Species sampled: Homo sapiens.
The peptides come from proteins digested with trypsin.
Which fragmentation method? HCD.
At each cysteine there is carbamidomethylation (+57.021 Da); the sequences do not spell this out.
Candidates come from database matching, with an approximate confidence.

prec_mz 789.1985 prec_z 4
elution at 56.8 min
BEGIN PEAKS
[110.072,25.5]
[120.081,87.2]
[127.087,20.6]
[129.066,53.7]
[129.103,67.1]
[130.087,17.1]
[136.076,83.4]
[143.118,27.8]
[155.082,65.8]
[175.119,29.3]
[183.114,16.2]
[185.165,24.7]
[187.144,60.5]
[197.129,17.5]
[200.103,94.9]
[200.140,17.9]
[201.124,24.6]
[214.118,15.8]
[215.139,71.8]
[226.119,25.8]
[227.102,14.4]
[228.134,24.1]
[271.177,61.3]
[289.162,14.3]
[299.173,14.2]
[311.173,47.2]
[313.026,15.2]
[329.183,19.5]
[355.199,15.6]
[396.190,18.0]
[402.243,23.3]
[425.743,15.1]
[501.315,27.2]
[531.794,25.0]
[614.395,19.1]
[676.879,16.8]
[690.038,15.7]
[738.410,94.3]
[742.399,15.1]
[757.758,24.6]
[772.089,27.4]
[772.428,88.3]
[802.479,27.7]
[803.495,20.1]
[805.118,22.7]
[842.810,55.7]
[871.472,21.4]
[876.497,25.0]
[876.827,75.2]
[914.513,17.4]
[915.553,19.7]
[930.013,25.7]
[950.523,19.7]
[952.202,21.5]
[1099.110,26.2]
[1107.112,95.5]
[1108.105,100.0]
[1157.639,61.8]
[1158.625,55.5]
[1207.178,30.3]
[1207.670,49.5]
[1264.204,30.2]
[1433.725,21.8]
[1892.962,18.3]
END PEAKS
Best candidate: GAAVNLTLVTPEKAIKLAANDFFRHQLSK via the M+1 peak [fairly high, 90%]
Chemical formula: C143H234N40O40
Calculated mass: 3151.7506 Da
Matched intensity: 53%
Bonds covered: 11 of 28
Protein match: Mitochondrial glutamate carrier 1 (SLC25A22, Q9H936)
Protein positions: 68-96
Precursor neutral mass: 3152.765 Da (M+1 peak)
Order not fixed by the main ion series: G1-A2, N5-L6, P11-K13, A14-L17, A18-D21, F22-K29
Interpreted peaks: {"531.794": "y(8)++", "1433.725": "y(12)+", "930.013": "y(16)++", "1107.112": "y(19)++", "738.410": "y(19)+++", "1157.639": "y(20)++", "772.089": "y(20)+++", "1207.178": "y(21)++", "805.118": "y(21)+++", "842.810": "y(22)+++", "876.497": "y(23)+++", "952.202": "y(25)+++", "129.066": "b(2)+", "200.103": "b(3)+", "299.173": "b(4)+", "129.103": "y(1)-H2O+", "130.087": "y(1)-NH3+", "396.190": "b(5)-NH3+", "271.177": "a(4)+", "311.173": "int. NLT-H2O", "329.183": "int. NLT", "355.199": "int. PEK", "110.072": "imm. H", "120.081": "imm. F", "772.428": "y(20)+++ M+1", "876.827": "y(23)+++ M+1", "1207.670": "y(21)++ M+1"}